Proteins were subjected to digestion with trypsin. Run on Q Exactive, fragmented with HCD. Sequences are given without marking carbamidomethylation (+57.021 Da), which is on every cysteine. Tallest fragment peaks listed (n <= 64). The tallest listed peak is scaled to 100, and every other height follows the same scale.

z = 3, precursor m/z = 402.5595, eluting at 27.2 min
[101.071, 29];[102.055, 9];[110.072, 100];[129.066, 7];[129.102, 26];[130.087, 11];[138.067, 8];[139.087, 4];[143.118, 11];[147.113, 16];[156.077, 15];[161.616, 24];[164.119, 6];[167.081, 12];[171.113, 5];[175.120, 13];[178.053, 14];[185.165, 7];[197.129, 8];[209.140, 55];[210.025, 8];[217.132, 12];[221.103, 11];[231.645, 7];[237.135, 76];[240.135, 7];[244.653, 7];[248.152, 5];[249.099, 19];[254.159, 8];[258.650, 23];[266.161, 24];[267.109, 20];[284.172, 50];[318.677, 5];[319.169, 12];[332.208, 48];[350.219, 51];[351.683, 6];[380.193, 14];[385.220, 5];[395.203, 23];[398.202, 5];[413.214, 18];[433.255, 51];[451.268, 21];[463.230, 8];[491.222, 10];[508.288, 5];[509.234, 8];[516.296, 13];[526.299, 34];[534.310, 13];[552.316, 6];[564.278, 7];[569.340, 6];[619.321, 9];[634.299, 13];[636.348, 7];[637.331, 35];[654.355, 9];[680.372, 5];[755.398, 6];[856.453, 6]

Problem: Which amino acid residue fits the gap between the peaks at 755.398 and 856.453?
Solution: The gap amounts to 101.055; the matching residue is threonine (T) at residue mass 101.048.

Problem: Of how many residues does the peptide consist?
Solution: The peptide has 10 residues.

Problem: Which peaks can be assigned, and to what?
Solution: 101.071 immonium Q, 102.055 immonium E, 110.072 immonium H, 129.102 y1-H2O, 130.087 y1-NH3, 147.113 y1, 209.140 a2, 217.132 b4-H2O²⁺, 237.135 b2, 249.099 int. EH-H2O, 266.161 y2-H2O, 267.109 int. EH, 284.172 y2, 318.677 y5-H2O²⁺, 319.169 y5-NH3²⁺, 332.208 b3-H2O, 350.219 b3, 380.193 int. IEH, 395.203 y3-H2O, 413.214 y3, 433.255 b4-H2O, 451.268 b4, 508.288 y4-H2O, 526.299 y4, 552.316 b5, 636.348 y5-H2O, 637.331 y5-NH3, 654.355 y5, 680.372 b6, 755.398 y6, 856.453 y7

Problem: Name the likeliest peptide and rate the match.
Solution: HVITTQIEHK (confidence 99%)

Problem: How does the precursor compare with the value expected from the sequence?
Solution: Compared with the calculated m/z (402.5594), the error amounts to +0.2 ppm.

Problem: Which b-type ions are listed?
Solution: b2, b3, b4, b5 and b6.

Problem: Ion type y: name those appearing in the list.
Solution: y1, y2, y3, y4, y5, y6 and y7.